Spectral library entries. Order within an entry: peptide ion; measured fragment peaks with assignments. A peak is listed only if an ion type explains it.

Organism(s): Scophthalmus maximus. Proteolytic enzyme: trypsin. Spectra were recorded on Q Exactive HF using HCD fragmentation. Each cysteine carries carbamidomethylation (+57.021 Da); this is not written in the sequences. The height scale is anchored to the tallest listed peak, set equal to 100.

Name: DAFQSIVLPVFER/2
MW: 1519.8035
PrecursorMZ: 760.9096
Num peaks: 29
120.0808 85 immonium F
159.0762 6 a2
173.1281 5 internal SI-CO
175.1192 16 y1
187.0710 13 b2
197.1291 5 internal PV
198.0878 6 internal QS-H2O
201.1239 8 internal SI
216.1000 6 internal QS
276.1343 23 internal FQ
334.1407 23 b3
345.1559 7 internal FQS-H2O
363.1649 4 internal FQS
462.1967 6 b4
531.2176 15 b5-H2O
549.2269 11 b5
585.3390 8 y10-H2O++
630.3287 8 y5-NH3
644.3018 8 b6-H2O
647.3517 66 y5
662.3145 5 b6
751.9017 7 prec-H2O++
752.3937 4 prec-NH3++
859.5042 100 y7
972.5897 39 y8
1041.5995 4 y9-H2O
1059.6219 71 y9
1170.6504 5 y10-NH3
1187.6737 14 y10
Probability: 0.99

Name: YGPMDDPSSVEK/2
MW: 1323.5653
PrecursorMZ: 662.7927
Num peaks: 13
129.1025 32 y1-H2O
130.0864 18 y1-NH3
136.0755 49 immonium Y
147.1127 59 y1
258.1439 39 y2-H2O
552.7473 100 y10++
581.2571 14 y11++
581.7623 16 y11++ isotope
646.3420 65 y6
761.3714 27 y7
876.3943 63 y8
1007.4335 34 y9
1161.5098 15 y11
Probability: 0.99

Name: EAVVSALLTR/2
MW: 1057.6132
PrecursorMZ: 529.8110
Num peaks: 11
173.0930 13 a2
175.1180 37 y1
183.0759 9 b2-H2O
201.0870 32 b2
300.1566 19 b3
389.2491 11 y3
502.3328 9 y4
573.3727 25 y5
660.4033 100 y6
759.4766 52 y7
858.5473 15 y8
Probability: 0.90

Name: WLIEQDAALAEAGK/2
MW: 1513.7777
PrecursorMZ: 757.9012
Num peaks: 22
129.1021 40 y1-H2O
130.0866 10 y1-NH3
147.1131 16 y1
159.0916 30 immonium W
204.1350 9 y2
215.1402 10 internal IE-CO
243.1335 11 internal IE
272.1759 100 a2
275.1715 11 y3
300.1707 87 b2
404.2141 11 y4
413.2545 12 b3
475.2550 26 y5
588.3309 17 y6
659.3718 15 y7
845.4373 29 y9
955.4879 16 y10-H2O
956.4753 20 y10-NH3
973.4931 35 y10
1102.5385 65 y11
1215.6210 73 y12
1328.6992 14 y13
Probability: 0.90

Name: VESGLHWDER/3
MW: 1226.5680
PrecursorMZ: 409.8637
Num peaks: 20
110.0712 58 immonium H
112.0869 6 immonium R-NH3
158.0927 7 y1-NH3
159.0915 23 immonium W
175.1189 67 y1
201.1234 55 a2
229.1180 17 b2
304.1617 100 y2
371.6667 57 y5++
395.2066 7 internal SGLH
419.1872 20 y3
428.2093 7 y6++
439.1708 6 internal HWD
456.7187 15 y7++
500.2354 57 y8++
555.7519 44 y9-H2O++
564.7579 32 y9++
605.2678 55 y4
742.3277 42 y5
912.4374 6 y7
Probability: 0.99